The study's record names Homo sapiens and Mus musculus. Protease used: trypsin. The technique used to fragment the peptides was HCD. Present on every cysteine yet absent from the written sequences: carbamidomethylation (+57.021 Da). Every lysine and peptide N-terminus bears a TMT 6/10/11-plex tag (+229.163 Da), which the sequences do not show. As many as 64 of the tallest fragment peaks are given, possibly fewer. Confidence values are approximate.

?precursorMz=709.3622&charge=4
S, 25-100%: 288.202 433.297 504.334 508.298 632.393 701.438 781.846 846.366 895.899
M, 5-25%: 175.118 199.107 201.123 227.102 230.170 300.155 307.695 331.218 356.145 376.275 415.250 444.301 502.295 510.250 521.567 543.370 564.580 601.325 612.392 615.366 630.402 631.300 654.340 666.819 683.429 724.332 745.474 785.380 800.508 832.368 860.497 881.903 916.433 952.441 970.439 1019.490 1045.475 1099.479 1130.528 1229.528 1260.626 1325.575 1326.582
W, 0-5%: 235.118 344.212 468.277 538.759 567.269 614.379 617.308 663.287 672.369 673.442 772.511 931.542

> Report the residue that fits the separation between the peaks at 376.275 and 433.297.
Between the peaks lies a gap of 57.022, matching glycine (G), for which the residue mass is 57.021.

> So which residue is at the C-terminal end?
Lysine, K.

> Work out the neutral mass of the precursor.
It is 2833.420 Da, since (m/z − 1.00728) × 4 gives that value.

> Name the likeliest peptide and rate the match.
THGEMPHGGQADDEVLADLQAGK
Estimated confidence: highly likely

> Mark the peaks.
376.28: y1
433.30: y2
504.33: y3
632.39: y4
745.47: y5
860.50: y6
931.54: y7
331.22: b1
468.28: b2
654.34: b4
785.38: b5
1019.49: b7
510.25: b7++
538.76: b8++
567.27: b9++
631.30: b10++
666.82: b11++
724.33: b12++
781.85: b13++
521.57: b13+++
846.37: b14++
564.58: b14+++
895.90: b15++
952.44: b16++
1045.48: b18++
614.38: y4-H2O
615.37: y4-NH3
235.12: internal PH
300.16: internal LAD
230.17: intact tag